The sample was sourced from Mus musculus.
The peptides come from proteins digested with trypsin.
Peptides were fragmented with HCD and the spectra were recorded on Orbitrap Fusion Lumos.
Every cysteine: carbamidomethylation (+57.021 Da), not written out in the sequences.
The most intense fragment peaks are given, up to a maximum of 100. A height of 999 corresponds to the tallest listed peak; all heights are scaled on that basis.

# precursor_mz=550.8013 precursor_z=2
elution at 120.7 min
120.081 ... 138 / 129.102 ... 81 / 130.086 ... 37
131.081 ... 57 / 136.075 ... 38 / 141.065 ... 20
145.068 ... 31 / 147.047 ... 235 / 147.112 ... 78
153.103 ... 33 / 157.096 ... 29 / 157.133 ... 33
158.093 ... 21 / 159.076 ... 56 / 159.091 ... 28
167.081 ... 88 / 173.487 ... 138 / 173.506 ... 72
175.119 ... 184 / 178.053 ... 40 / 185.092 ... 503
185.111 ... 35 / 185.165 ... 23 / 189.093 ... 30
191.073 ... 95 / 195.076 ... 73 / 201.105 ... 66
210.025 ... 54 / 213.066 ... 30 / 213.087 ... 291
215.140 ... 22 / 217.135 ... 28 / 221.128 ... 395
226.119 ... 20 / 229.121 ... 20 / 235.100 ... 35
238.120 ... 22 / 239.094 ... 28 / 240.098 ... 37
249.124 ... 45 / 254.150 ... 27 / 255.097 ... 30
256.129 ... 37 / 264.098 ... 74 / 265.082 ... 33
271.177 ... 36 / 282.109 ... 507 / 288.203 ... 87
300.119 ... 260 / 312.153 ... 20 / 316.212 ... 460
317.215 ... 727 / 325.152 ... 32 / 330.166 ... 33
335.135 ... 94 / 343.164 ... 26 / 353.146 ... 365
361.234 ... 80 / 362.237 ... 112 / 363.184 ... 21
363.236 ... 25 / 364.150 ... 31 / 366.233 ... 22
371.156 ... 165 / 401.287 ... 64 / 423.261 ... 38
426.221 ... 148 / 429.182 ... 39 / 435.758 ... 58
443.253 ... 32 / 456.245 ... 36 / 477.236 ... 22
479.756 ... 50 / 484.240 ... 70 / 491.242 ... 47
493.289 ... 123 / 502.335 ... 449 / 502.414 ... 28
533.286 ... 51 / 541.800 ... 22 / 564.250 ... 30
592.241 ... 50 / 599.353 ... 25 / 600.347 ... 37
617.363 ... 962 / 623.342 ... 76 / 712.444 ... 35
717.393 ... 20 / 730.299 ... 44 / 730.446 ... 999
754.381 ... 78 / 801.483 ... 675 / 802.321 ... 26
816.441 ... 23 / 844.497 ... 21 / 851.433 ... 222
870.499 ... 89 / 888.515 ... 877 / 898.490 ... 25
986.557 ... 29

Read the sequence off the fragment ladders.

The uncharged mass of the precursor at m/z 550.8013 (2+) is 1099.588 Da.

y ladder, read from the C-terminal end, beginning with water plus a proton (19.018):
y1 175.119: +156.101 = R
y2 288.203: +113.084 = L/I
y3 401.287: +113.084 = L/I
y4 502.335: +101.048 = T
y5 617.363: +115.028 = D
y6 730.446: +113.083 = L/I
y7 801.483: +71.037 = A
y8 888.515: +87.032 = S
Going from the last y ion to the whole peptide (MH+): 212.08 = a gap that fits D + P (order open)

The b series goes from the N-terminus, and its starting value is a proton (1.007):
b2 213.087: +212.080 = a gap that fits D + P (order open)
b3 300.119: +87.032 = S
b4 371.156: +71.037 = A
b5 484.240: +113.084 = L/I

From these steps alone: [gap 212.080]SALDTLLR. Leu and Ile weigh the same, so both are written L.

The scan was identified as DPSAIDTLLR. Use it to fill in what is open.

212.080 Da is DP, whose residues add up to 212.080.
Whole peptide: calculated 1099.587 Da, measured 1099.588.

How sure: near certain
Peak assignments:
* 131.081 = SA-CO internal
* 141.065 = SA-H2O internal
* 158.093 = y1-NH3
* 159.076 = SA internal
* 175.119 = y1
* 185.092 = a2
* 195.076 = b2-H2O
* 213.087 = b2
* 215.140 = TL internal
* 238.120 = PSA-H2O internal
* 256.129 = PSA internal
* 271.177 = y2-NH3
* 282.109 = b3-H2O
* 288.203 = y2
* 300.119 = b3
* 312.153 = IDT-H2O internal
* 330.166 = IDT internal
* 343.164 = a4
* 353.146 = b4-H2O
* 371.156 = b4
* 401.287 = y3
* 435.758 = y8-H2O²⁺
* 443.253 = IDTL internal
* 456.245 = a5
* 484.240 = b5
* 493.289 = y9²⁺
* 502.335 = y4
* 541.800 = precursor-H2O²⁺
* 599.353 = y5-H2O
* 617.363 = y5
* 730.446 = y6
* 801.483 = y7
* 870.499 = y8-H2O
* 888.515 = y8